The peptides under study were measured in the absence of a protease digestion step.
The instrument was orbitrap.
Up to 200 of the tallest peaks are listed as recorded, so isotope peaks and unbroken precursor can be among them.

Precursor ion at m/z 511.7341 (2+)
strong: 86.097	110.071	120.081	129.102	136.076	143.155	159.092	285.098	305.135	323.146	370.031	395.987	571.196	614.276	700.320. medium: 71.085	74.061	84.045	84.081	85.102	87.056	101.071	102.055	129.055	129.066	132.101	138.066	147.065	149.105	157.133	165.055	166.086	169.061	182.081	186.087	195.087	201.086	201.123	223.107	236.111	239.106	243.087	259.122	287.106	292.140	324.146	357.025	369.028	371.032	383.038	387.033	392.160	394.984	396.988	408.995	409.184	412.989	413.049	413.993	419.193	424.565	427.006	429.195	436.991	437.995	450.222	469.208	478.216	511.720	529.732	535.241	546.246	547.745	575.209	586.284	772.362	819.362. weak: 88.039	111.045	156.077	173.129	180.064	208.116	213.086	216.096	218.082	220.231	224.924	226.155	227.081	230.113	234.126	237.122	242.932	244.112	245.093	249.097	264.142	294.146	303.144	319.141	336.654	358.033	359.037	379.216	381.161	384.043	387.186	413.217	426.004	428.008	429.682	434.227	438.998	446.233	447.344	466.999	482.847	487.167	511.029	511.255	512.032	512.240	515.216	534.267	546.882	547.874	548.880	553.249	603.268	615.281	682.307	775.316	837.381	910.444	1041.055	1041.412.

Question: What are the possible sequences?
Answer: GQHPGHWGF
Estimated probability: 0.99
Other possibilities: none

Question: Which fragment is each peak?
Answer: 84.045 Imm-Q-NH3, 101.071 Imm-Q, 110.071 Imm-H, 120.081 Imm-F, 159.092 Imm-W, 166.086 y1+, 169.061 b2-NH3+, 186.087 b2+, 223.107 y2+, 292.140 HPG internal, 305.135 b3-H2O+, 323.146 b3+, 324.146 b3+ isotope, 409.184 y3+, 419.193 y7++, 429.195 b8++, 535.241 PGHWG internal, 546.246 y4+, 586.284 a6+, 603.268 y5+, 614.276 b6+, 615.281 b6+ isotope, 700.320 y6+, 837.381 y7+

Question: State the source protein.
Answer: ERI1 exoribonuclease 3 (ERI3, O43414), residues 41 to 49.